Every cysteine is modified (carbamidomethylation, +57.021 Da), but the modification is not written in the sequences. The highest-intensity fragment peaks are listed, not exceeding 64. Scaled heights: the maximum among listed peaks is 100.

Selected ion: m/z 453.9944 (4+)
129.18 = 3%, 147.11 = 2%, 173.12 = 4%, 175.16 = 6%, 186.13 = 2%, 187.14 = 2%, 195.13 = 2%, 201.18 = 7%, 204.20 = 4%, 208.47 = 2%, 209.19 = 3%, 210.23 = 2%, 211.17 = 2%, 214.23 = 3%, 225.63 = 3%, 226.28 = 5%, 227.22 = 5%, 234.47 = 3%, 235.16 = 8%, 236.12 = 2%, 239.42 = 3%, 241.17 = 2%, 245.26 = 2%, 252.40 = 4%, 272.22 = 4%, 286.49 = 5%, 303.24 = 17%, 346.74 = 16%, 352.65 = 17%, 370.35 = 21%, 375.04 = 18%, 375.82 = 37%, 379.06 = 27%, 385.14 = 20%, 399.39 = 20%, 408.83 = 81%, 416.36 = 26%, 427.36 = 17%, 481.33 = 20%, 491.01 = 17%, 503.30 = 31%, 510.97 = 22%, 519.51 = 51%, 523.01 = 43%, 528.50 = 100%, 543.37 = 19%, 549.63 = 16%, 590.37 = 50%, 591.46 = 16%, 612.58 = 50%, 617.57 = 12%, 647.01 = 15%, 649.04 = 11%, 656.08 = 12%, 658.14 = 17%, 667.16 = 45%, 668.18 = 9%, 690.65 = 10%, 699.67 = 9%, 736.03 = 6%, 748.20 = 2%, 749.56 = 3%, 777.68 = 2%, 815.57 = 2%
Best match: (+27.99)-RPAQPHRPSPASSLQR [0.75]; or other [0.25]
Peak annotations:
y1: 175.16
y2: 303.24
y3: 416.36
y4: 503.30
y5: 590.37
y12(2+): 667.16
b4: 481.33
b4(2+): 241.17
b9(2+): 528.50
b9(3+): 352.65
b10(3+): 385.14
b11(2+): 612.58
b11(3+): 408.83
b12(2+): 656.08
b13(2+): 699.67
y12-H2O(2+): 658.14
b9-H2O(2+): 519.51
b12-H2O(2+): 647.01
b13-H2O(2+): 690.65
y5 13C: 591.46

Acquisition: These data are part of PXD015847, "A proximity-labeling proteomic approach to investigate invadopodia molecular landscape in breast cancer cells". Organism(s): Homo sapiens. Proteolytic enzyme: trypsin. The instrument used was LTQ Orbitrap Velos. Fragments were measured at unit resolution, so match them within 0.5 m/z.